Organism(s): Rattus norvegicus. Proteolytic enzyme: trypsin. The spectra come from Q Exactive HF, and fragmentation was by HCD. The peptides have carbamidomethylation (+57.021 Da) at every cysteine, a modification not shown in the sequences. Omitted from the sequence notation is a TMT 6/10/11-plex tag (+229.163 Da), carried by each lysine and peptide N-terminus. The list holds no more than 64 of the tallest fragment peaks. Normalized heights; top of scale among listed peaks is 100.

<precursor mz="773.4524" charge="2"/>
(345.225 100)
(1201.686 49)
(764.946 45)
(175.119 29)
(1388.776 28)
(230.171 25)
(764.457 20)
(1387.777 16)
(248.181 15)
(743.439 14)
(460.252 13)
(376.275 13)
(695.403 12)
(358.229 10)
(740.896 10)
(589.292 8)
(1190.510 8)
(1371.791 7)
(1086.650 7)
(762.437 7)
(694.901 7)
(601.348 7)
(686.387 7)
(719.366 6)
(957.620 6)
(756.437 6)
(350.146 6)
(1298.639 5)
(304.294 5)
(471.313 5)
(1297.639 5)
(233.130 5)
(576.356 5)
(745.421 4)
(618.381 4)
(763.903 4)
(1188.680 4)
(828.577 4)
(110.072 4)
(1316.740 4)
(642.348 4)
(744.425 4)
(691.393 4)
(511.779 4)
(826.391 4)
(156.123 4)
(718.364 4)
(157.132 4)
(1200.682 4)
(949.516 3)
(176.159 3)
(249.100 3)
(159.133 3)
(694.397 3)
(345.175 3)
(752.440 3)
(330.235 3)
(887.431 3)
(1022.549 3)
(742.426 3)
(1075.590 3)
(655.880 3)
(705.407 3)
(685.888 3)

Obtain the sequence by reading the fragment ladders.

The neutral mass is 1544.890 Da for the 2+ precursor at m/z 773.4524.

Reading from the C-terminal end, the y series starts at water plus a proton (19.018):
y1 175.119: +156.101 = R
y3 345.225: +170.106 = a gap that may be A + V, or G + L/I (this step gives no order)
y4 460.252: +115.027 = D
y5 589.292: +129.040 = E
y7 1075.590: +486.298 = a gap that may be E + K(+229.16) (this step gives no order)
y8 1188.680: +113.090 = L/I
Whole peptide (MH+) minus the last y ion: 357.22 = Q with the terminal +229.16

The b ladder begins at 1.007 (a proton) and is read from the N-terminus:
b1 358.229: +357.222 = Q with the terminal +229.16
b2 471.313: +113.084 = L/I
b3 828.577: +357.264 = K(+229.16)
b4 957.620: +129.043 = E
b5 1086.650: +129.030 = E
b6 1201.686: +115.036 = D
b8 1371.791: +170.105 = a gap that may be A + V, or G + L/I (this step gives no order)
MH+ less water exceeds the last b ion by 156.10, corresponding to R

What the steps support is QLKEED[170.105 Da]R; they leave the rest open. L stands for leucine or isoleucine, which have the same mass.

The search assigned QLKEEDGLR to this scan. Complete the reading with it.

GL weighs 170.106, for the gap of 170.105.
Whole peptide: calculated 1544.893 Da, measured 1544.890.

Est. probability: 99%
Labelled peaks:
y1	175.12
intact tag	230.17
a1	330.24
y3	345.23
b1	358.23
y4	460.25
b2	471.31
y5	589.29
b6²⁺	601.35
precursor-H2O²⁺	764.46
precursor-NH3²⁺	764.95
b3	828.58
b4	957.62
y7	1075.59
b5	1086.65
y8	1188.68
b6	1201.69
b8	1371.79